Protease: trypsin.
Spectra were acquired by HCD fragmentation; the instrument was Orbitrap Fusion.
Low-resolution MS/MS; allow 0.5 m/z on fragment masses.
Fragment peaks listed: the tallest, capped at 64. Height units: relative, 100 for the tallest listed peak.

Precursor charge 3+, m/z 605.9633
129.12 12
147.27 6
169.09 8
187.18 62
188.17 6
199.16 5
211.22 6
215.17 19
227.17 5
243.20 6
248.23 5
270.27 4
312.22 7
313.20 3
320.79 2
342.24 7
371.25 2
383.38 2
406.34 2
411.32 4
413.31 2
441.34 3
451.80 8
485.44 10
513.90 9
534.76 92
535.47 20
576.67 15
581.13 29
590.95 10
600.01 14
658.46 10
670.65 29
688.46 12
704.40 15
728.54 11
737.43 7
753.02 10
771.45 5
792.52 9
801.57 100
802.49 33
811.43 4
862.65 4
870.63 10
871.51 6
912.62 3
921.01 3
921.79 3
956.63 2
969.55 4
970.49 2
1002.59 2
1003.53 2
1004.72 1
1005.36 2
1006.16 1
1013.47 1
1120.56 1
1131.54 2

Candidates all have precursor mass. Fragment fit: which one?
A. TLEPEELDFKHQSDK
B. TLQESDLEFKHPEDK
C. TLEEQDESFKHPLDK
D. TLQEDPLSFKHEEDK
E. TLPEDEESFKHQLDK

It is E, TLPEDEESFKHQLDK. Matched ions (b and y): 8 for A, 6 for B, 5 for C, 4 for D and 11 for E.

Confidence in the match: secure
Ions assigned:
  129.12 y1-H2O
  147.27 y1
  187.18 a2
  215.17 b2
  312.22 b3
  320.79 y5++
  441.34 b4
  534.76 y13+++
  600.01 precursor-H2O+++
  688.46 y11++
  753.02 y12++
  792.52 y13-H2O++
  801.57 y13++
  1002.59 y8
  1131.54 y9